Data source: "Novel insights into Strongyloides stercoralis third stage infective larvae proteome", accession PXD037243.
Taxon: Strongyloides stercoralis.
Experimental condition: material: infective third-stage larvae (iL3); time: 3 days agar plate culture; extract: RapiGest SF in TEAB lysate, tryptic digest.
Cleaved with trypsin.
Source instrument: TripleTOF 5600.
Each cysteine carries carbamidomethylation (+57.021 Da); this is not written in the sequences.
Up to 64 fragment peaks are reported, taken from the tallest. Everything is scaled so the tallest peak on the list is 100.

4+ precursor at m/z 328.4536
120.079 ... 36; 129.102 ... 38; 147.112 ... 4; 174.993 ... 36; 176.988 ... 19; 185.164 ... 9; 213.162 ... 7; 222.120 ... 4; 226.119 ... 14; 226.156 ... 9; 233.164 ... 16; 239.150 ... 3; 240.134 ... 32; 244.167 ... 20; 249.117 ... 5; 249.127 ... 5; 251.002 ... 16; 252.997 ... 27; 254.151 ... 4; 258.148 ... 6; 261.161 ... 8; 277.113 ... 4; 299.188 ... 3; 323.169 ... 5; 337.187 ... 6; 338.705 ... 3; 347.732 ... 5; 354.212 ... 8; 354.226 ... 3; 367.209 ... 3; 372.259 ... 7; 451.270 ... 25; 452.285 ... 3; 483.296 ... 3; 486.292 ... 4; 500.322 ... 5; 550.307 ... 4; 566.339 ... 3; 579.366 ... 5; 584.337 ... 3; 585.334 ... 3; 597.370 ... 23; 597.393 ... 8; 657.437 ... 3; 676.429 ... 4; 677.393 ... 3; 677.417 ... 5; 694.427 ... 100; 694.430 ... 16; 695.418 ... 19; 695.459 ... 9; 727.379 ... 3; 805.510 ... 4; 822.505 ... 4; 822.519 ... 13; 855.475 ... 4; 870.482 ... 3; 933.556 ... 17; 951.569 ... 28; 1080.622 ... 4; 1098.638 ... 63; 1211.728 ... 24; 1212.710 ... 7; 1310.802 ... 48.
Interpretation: VLFEKPPQKPK
Conf.: high
PTMs: none; Theoretical neutral mass: 1309.7758 Da; Precursor error: +7.2 ppm; Backbone bonds with an ion: 10 of 10; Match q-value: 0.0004; Observed mass: 1309.785 Da
Peak identities: 120.079 F immonium, 129.102 y1-H2O, 147.112 y1, 185.164 a2, 213.162 b2, 226.119 PQ internal, 226.156 y2-H2O, 233.164 LF-CO internal, 240.134 EK-H2O internal, 244.167 y2, 258.148 EK internal, 261.161 LF internal, 299.188 y5²⁺, 372.259 y3, 451.270 KPPQ internal, 483.296 y4-NH3, 500.322 y4, 597.370 y5, 677.393 y6-NH3, 694.427 y6, 822.519 y7, 933.556 y8-H2O, 951.569 y8, 1080.622 y9-H2O, 1098.638 y9, 1211.728 y10